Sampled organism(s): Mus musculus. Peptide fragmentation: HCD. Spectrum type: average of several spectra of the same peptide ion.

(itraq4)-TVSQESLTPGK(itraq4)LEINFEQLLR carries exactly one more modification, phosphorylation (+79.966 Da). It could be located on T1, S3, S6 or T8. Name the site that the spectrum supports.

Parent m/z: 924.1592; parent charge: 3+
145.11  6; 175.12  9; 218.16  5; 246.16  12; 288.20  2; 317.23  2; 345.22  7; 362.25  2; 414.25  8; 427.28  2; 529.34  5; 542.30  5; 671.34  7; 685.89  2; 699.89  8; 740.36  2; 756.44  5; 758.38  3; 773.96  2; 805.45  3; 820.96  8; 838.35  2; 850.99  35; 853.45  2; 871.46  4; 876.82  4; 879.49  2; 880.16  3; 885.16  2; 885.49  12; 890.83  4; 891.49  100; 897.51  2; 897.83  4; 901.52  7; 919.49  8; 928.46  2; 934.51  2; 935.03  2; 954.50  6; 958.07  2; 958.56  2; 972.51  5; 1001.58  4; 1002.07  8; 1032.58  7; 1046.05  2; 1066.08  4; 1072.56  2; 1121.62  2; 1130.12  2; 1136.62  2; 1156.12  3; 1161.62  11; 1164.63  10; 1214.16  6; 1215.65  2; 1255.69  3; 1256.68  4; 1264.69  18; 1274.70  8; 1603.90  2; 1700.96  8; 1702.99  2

(itraq4)-TVS(ph)QESLTPGK(itraq4)LEINFEQLLR, modified at S3. It is S3, and not T1, that fits b1 at 246.16 and b2 at 345.22. Evidence: y16^2 at 1001.58, y17^2 at 1066.08 and y18^2 at 1130.12. Fits S3. Does not fit S6. S3, not T8, is consistent with y16^2 at 1001.58, y17^2 at 1066.08 and y18^2 at 1130.12.

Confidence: confident
Matched peaks: y1 = 175.12 | y2 = 288.20 | y4 = 529.34 | y6 = 805.45 | y7 = 919.49 | y8 = 1032.58 | y9 = 1161.62 | y10 = 1274.70 | y11^2 = 773.96 | y13 = 1700.96 | y13^2 = 850.99 | y14^2 = 901.52 | y16^2 = 1001.58 | y17^2 = 1066.08 | y18^2 = 1130.12 | b1 = 246.16 | b2 = 345.22 | y18-17^2 = 1121.62 | y19-98^2 = 1164.63 | y20-98^2 = 1214.16 | b3-98 = 414.25 | b4-98 = 542.30 | b5-98 = 671.34 | b6-98 = 758.38 | b6-18 = 838.35 | b7-98 = 871.46 | b8-98 = 972.51 | b11-98^2 = 699.89 | b11-17^2 = 740.36 | b12-98^2 = 756.44 | b13-98^2 = 820.96 | b15-98^2 = 934.51 | b17-98^2 = 1072.56 | a1 = 218.16 | a2 = 317.23 | parent-98^3 = 891.49 | internal-PGK(itraq4) = 427.28 | cleaved tag = 145.11 | y16^2 M+1 = 1002.07